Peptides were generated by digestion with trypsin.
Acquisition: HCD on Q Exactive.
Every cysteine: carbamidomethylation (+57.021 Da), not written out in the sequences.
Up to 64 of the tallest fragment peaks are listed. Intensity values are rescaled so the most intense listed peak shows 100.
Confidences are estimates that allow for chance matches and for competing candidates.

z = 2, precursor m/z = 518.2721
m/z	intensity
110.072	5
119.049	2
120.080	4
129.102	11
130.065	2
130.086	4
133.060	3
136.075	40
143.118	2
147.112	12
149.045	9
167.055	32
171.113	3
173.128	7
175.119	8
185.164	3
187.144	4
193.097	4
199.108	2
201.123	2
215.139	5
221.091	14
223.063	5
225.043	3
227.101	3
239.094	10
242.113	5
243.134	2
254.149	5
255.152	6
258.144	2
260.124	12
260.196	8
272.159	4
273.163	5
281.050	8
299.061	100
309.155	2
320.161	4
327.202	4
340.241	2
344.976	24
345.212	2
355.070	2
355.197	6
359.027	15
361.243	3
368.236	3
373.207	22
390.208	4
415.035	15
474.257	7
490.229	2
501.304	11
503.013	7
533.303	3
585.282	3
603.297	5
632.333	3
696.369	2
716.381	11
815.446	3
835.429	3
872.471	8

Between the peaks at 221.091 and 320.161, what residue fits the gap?
The separation is 99.070, consistent with valine (V) at residue mass 99.068.

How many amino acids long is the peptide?
Its length is 9 residues.

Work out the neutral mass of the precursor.
In daltons, 1034.530, from (m/z − 1.00728) × 2.

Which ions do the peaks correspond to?
- 147.11: y1
- 373.21: y3
- 474.26: y4
- 603.30: y5
- 716.38: y6
- 815.45: y7
- 872.47: y8
- 221.09: b2
- 320.16: b3
- 129.10: y1-H2O
- 130.09: y1-NH3
- 258.14: y2-H2O
- 355.20: y3-H2O
- 585.28: y5-H2O
- 193.10: a2
- 136.08: imm Y

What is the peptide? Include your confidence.
YGVIETPEK - 99%